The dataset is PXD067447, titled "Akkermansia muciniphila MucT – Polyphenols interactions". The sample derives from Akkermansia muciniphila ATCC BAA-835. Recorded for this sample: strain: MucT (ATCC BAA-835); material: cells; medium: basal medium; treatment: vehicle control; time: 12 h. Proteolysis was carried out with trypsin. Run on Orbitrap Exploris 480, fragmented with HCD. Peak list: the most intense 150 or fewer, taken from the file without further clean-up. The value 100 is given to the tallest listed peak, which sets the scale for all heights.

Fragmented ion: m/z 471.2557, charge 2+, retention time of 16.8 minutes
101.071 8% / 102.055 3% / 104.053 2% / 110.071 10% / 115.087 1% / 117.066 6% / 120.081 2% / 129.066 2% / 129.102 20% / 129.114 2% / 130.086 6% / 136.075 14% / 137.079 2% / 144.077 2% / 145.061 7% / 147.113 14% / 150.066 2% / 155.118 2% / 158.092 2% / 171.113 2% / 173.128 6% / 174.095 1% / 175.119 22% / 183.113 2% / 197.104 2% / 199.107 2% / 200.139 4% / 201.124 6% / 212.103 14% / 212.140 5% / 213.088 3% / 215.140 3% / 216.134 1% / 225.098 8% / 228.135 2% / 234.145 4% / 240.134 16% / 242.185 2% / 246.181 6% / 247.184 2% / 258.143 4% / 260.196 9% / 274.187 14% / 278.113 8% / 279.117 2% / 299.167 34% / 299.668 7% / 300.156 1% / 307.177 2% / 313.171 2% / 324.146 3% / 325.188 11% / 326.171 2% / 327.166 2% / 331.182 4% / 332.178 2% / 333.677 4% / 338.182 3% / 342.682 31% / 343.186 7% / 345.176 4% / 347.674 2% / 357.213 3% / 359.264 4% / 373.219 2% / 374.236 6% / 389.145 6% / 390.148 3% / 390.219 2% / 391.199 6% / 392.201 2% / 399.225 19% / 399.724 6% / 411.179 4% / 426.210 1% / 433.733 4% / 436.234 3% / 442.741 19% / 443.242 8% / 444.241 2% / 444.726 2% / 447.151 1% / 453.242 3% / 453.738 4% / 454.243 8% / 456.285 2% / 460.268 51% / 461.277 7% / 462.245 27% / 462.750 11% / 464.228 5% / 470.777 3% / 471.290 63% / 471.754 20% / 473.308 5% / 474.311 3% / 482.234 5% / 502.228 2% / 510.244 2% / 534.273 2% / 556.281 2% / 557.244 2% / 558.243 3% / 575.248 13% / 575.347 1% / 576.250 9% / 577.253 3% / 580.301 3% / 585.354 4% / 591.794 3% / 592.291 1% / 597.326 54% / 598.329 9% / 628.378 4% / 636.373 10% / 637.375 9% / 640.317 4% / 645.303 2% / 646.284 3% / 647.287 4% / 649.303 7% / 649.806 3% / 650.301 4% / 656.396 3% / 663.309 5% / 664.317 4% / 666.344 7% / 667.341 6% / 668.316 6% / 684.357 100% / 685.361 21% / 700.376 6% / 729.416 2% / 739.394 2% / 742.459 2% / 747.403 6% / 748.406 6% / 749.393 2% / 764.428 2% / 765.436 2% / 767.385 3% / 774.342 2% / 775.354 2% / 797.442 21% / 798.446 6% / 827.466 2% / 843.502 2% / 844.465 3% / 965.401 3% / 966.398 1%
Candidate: GSLSHWVR
P(correct): 90%
Modifications: none; Formula: C42H64N14O11; Calculated monoisotopic mass: 940.4879 Da; Mass error: +9.5 ppm; Cleavages seen: 7 of 7; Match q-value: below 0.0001; Protein's organism: Akkermansia muciniphila; Measured neutral mass: 940.497 Da
Labelled peaks: 110.071 [H immonium] | 117.066 [a2] | 129.114 [R immonium] | 145.061 [b2] | 158.092 [y1-NH3] | 173.128 [int SL-CO] | 175.119 [y1] | 183.113 [int SL-H2O] | 197.104 [int SH-CO] | 201.124 [int SL] | 225.098 [int SH] | 240.134 [b3-H2O] | 258.143 [b3] | 274.187 [y2] | 299.167 [y4²⁺] | 299.668 [y4²⁺ M+1] | 324.146 [int HW] | 327.166 [b4-H2O] | 333.677 [y5-H2O²⁺] | 338.182 [int LSH] | 342.682 [y5²⁺] | 343.186 [y5²⁺ M+1] | 345.176 [b4] | 390.219 [y6-H2O²⁺] | 399.225 [y6²⁺] | 399.724 [y6²⁺ M+1] | 411.179 [int SHW] | 433.733 [y7-H2O²⁺] | 442.741 [y7²⁺] | 443.242 [y7²⁺ M+1] | 454.243 [a5] | 460.268 [y3] | 462.245 [prec-H2O²⁺] | 462.750 [prec-H2O²⁺ M+1] | 464.228 [b5-H2O] | 482.234 [b5] | 510.244 [int SHWV] | 580.301 [y4-NH3] | 597.326 [y4] | 598.329 [y4 M+1] | 640.317 [a6] | 666.344 [y5-H2O] | 668.316 [b6] | 684.357 [y5] | 685.361 [y5 M+1] | 767.385 [b7] | 797.442 [y6] | 798.446 [y6 M+1]